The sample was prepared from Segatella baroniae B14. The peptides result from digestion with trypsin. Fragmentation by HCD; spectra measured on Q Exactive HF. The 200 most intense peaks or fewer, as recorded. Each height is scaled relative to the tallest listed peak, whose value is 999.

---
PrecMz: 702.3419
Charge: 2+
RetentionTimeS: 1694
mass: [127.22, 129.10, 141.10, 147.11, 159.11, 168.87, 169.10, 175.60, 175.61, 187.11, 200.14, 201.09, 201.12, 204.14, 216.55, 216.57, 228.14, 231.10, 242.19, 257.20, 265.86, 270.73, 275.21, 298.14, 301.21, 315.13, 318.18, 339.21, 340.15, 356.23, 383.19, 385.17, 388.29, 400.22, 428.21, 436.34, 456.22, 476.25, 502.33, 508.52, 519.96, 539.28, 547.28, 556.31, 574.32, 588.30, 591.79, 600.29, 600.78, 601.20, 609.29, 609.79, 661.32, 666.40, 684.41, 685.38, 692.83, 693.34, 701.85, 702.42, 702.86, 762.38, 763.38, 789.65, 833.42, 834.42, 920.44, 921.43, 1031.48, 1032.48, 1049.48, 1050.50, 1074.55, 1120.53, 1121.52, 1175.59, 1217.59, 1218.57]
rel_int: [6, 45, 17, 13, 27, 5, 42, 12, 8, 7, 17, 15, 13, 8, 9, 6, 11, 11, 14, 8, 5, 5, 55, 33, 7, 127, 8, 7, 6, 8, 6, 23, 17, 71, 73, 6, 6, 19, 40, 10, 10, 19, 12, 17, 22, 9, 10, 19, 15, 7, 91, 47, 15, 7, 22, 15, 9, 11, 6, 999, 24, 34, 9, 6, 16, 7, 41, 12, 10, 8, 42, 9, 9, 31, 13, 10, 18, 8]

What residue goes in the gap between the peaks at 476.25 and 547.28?
The residue mass of alanine (A) is 71.04, which matches the gap of 71.03.

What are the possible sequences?
* SVPAESATNASANGK - 0.99

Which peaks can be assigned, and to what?
y13²⁺ (609.29); y13²⁺ isotope (609.79); y1-H2O (129.10); y11 (1049.48); b2-H2O (169.10); y10 (920.44); y8 (762.38); internal PAE (298.14); y12 (1120.53); a2 (159.11); internal PAES (385.17); y13-H2O²⁺ (600.29); y5 (476.25); y13 (1217.59); y9 (833.42); y13-NH3²⁺ (600.78); y7 (661.32); y1 (147.11); y6 (547.28); precursor-H2O²⁺ (693.34); y11-H2O (1031.48); y8 isotope (763.38); y2 (204.14); y11-H2O isotope (1032.48); y3 (318.18); y9 isotope (834.42); b2 (187.11)

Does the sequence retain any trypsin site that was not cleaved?
None were missed.